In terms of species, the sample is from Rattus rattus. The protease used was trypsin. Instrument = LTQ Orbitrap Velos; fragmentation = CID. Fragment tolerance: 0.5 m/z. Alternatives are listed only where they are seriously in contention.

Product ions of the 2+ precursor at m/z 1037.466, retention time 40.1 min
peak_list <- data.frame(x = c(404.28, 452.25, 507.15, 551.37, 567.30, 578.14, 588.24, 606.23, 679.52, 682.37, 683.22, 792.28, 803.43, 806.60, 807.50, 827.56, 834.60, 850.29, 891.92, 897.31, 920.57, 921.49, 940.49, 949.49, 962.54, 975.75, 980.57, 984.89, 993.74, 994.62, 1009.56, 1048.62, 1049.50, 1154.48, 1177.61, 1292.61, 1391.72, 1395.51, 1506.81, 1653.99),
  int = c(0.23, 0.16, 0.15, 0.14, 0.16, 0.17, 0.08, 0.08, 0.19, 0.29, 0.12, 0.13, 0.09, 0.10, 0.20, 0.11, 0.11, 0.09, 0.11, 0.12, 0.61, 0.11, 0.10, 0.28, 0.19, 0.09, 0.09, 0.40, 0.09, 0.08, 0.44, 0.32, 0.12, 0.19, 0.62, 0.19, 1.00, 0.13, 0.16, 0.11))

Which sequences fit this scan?
[+304.2054]-M[+15.9949]VQQLQEDVDM[+15.9949]EDAS (0.99)

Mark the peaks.
452.25 [b1] | 551.37 [b2] | 679.52 [b3] | 683.22 [y6] | 807.50 [b4] | 897.31 [y8] | 920.57 [b5] | 921.49 [b5 iso1] | 1048.62 [b6] | 1049.50 [b6 iso1] | 1154.48 [y10] | 1177.61 [b7] | 1292.61 [b8] | 1391.72 [b9] | 1395.51 [y12] | 1506.81 [b10]

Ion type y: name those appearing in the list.
y6, y8, y10 and y12.